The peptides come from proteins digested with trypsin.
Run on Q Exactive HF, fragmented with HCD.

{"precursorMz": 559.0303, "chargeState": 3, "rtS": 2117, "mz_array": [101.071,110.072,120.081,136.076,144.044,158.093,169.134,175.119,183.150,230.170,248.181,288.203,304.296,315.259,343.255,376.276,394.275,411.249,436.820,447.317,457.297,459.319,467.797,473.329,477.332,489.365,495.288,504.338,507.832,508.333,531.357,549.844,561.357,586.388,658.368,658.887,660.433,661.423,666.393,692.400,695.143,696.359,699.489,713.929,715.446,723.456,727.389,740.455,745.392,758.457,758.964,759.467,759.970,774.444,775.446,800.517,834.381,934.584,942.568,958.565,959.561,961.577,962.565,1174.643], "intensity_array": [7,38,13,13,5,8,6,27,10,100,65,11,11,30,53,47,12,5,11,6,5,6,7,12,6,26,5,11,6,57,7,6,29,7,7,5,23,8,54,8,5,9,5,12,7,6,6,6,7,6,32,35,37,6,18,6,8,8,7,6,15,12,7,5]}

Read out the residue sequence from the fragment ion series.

The precursor at m/z 559.0303, charge 3+, has a neutral mass of 1674.069 Da.

Series: y; read from: C-terminus; start: water plus a proton (19.018):
y1 376.276: +357.258 = K(+229.16)
y2 447.317: +71.041 = A
y3 504.338: +57.021 = G
y4 561.357: +57.019 = G
y5 660.433: +99.076 = V
y6 775.446: +115.013 = D
From: last y ion; to: whole peptide (MH+); difference: 899.63 = a gap, not read here

These steps get as far as [gap 899.63]DVGGAK(+229.16), leaving the gaps open.

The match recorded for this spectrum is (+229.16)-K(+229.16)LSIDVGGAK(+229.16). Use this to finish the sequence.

- (+229.16)-K(+229.16)LSI: calculated 899.621, observed 899.63
The peptide's calculated mass is 1674.065 Da.

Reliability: 0.98
Matched peaks: y1 = 376.276, y2 = 447.317, y3 = 504.338, y4 = 561.357, y5 = 660.433, y6 = 775.446, b3++ = 394.275, b5++ = 508.333, tag ion = 230.170